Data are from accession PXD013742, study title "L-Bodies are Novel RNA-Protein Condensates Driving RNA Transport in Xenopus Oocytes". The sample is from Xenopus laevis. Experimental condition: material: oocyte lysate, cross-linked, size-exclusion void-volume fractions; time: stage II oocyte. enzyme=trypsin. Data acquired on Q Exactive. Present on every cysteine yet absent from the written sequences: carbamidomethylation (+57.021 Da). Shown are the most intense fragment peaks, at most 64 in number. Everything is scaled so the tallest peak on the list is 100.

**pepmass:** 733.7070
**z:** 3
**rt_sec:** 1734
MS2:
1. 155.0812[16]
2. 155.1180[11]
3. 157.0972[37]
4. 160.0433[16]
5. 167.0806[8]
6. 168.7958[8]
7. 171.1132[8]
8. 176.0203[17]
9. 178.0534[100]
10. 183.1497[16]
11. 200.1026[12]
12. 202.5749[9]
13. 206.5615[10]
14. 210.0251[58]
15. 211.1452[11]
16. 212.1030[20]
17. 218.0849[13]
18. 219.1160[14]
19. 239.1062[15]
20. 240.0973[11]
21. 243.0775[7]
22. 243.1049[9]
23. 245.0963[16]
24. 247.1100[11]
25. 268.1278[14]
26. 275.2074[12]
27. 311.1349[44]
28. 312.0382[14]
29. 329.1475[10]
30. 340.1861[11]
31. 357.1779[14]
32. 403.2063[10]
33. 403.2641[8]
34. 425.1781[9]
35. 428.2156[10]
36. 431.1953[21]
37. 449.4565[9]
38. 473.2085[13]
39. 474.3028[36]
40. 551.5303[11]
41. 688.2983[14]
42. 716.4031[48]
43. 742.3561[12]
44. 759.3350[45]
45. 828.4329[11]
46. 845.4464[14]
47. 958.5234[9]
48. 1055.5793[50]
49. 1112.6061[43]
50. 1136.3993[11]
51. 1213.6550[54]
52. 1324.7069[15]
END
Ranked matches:
* SPM(ox)VEQAVQTGPLENQAQKK (confidence 0.99)
Modifications: oxidation on M3 | Monoisotopic mass: 2198.1001 Da | Mass error: -0.4 ppm | Cleavages seen: 12 of 19 | Precursor neutral mass: 2198.099 Da | Residues whose order the peaks leave open: S1-V4, E5-Q6, V8-Q9, N15-Q16
Peak identities: 155.0812 -> int GP; 157.0972 -> a2; 167.0806 -> b2-H2O; 171.1132 -> int AV; 183.1497 -> int PL-CO; 200.1026 -> int QA; 211.1452 -> int PL; 219.1160 -> int M(ox)V-CO; 245.0963 -> int PM(ox); 247.1100 -> int M(ox)V; 268.1278 -> b3-CH4SO; 275.2074 -> y2; 311.1349 -> int EQA-H2O; 329.1475 -> int EQA; 340.1861 -> int PLE; 357.1779 -> int VEQ; 403.2641 -> y3; 428.2156 -> int VEQA; 431.1953 -> b4; 473.2085 -> int PM(ox)VE; 474.3028 -> y4; 688.2983 -> b6; 716.4031 -> y6; 759.3350 -> b7; 845.4464 -> y7; 958.5234 -> y8; 1055.5793 -> y9; 1112.6061 -> y10; 1213.6550 -> y11